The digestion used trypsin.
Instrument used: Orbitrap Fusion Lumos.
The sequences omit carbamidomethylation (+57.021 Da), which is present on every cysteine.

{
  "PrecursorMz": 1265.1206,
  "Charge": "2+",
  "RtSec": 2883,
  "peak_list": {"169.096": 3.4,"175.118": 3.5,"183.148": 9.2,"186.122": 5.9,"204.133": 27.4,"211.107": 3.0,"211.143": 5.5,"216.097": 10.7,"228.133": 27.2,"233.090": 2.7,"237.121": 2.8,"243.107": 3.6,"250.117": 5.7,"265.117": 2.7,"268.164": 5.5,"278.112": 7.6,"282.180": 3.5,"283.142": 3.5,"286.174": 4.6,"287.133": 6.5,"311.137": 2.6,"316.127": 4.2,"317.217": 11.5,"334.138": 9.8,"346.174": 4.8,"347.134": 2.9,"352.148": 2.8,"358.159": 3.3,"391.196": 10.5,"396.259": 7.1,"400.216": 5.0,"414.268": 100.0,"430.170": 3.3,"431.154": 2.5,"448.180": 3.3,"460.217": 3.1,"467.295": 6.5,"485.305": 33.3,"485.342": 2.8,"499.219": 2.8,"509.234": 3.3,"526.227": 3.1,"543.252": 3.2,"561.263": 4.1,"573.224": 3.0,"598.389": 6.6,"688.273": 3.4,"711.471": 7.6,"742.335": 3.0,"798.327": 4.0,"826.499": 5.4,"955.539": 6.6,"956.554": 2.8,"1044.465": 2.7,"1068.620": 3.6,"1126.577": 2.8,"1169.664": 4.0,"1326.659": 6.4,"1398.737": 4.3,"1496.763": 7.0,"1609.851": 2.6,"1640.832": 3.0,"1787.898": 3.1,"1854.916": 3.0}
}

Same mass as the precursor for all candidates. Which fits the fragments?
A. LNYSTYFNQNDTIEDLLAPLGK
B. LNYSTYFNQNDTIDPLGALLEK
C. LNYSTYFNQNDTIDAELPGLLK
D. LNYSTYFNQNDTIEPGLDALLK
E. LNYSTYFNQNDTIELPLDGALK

Candidate A: LNYSTYFNQNDTIEDLLAPLGK.

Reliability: 99%
Peak identities: {"AP internal": 169.096, "PL-CO internal": 183.148, "y2-H2O": 186.122, "y2": 204.133, "b2-NH3": 211.107, "PL internal": 211.143, "b2": 228.133, "TY-CO internal": 237.121, "NQ internal": 243.107, "NY-CO internal": 250.117, "TY internal": 265.117, "PLG internal": 268.164, "NY internal": 278.112, "LAP internal": 282.180, "YF-CO internal": 283.142, "YF internal": 311.137, "y3": 317.217, "YST-H2O internal": 334.138, "YST internal": 352.148, "IED internal": 358.159, "b3": 391.196, "y4-H2O": 396.259, "y4": 414.268, "b4-H2O": 460.217, "y5": 485.305, "TYFN internal": 526.227, "b5-H2O": 561.263, "y6": 598.389, "y7": 711.471, "b6": 742.335, "y8": 826.499, "y9": 955.539, "y10": 1068.620, "y11": 1169.664, "y13": 1398.737, "y15": 1640.832, "y16": 1787.898}
Probably mixed in: NTAILYDELGLAEYEAIEAFKR, charge 2, m/z 1265.14; its peaks: y1 175.118, b2 216.097, b3 287.133, b4 400.216, y9 1126.577, y11 1326.659, y13 1496.763, y14 1609.851